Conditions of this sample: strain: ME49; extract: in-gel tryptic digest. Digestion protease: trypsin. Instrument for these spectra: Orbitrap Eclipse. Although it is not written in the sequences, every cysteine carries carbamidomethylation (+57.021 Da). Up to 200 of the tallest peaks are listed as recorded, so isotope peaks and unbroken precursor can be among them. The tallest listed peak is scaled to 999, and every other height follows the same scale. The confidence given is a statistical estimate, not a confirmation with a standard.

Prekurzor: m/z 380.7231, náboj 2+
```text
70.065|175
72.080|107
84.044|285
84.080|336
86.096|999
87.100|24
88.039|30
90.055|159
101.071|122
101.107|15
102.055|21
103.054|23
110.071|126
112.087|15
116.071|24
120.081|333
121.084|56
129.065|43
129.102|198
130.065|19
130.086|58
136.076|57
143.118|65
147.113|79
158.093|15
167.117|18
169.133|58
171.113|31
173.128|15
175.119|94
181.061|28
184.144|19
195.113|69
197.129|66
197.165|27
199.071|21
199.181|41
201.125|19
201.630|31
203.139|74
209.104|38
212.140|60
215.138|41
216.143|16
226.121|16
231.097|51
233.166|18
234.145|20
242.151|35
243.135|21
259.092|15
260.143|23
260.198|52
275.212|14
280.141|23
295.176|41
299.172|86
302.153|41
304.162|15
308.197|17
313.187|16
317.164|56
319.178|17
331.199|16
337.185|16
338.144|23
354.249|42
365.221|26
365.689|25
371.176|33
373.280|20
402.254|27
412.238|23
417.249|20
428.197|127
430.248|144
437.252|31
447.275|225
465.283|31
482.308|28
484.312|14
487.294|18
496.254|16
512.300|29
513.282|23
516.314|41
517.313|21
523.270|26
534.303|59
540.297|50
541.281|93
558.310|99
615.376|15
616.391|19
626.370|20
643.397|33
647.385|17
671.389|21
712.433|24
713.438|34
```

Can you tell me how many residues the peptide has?
The peptide is 7 residues long.

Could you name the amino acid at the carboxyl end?
A = alanine.

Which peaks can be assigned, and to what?
- y1 +A, 90.055
- y2 +L, 203.139
- y3 +Q, 331.199
- b2 +KM, 260.143
- b3 +G, 317.164
- b4 +L, 430.248
- b5 +Q, 558.310
- b6 +L, 671.389
- y3-H2O, 313.187
- b4-H2O, 412.238
- b5-H2O, 540.297
- b5-NH3, 541.281
- a1, 101.107
- a4, 402.254
- a6, 643.397
- int(GLQ), 299.172
- int(MGL), 302.153
- imm Q-NH3, 84.044
- imm K-NH3, 84.080
- imm L/I, 86.096
- imm Q, 101.071
- imm L/I isotope, 87.100

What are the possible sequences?
KMGLQLA
P(correct): 99%
Other contenders: none